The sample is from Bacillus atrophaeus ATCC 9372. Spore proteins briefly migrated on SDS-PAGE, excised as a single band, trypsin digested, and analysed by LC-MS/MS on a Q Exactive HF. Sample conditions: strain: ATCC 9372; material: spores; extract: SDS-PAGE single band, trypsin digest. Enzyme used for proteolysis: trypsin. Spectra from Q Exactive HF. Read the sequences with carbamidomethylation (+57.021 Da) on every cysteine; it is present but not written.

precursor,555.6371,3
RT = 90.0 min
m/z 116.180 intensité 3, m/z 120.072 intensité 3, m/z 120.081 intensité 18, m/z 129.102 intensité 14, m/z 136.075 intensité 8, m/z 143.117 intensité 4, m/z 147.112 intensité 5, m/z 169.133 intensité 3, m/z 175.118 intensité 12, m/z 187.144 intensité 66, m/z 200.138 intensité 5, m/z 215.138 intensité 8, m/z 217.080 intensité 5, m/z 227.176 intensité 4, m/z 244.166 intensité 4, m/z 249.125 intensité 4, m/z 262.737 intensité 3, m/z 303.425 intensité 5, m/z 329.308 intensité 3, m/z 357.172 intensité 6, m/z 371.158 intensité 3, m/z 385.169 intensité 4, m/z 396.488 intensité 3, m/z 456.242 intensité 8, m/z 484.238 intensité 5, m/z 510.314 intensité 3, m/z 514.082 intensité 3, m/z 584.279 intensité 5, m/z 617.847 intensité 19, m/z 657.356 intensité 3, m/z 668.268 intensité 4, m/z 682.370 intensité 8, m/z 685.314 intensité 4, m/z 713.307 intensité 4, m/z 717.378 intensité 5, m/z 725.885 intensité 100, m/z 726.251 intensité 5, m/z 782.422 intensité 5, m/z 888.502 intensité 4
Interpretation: TLSESEIYAQLVRR, 90%
Modified residues: none
Theoretical neutral mass: 1663.8893 Da
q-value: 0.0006
Protein match: Intracellular serine protease (BATR1942_04315, A0ABM5LVQ0)
Protein positions: 270-283
Species: Bacillus atrophaeus
Neutral mass: 1663.889 Da
Residues whose order the peaks leave open: S5-R13
Interpreted peaks: 175.118 = y1 +R, 617.847 = y10++, 682.370 = y11++ +E, 725.885 = y12++ +S, 782.422 = y13++ +L, 215.138 = b2 +TL, 888.502 = y7-NH3, 717.378 = y12-NH3++, 187.144 = a2, 217.080 = internal-SE, 136.075 = Y immonium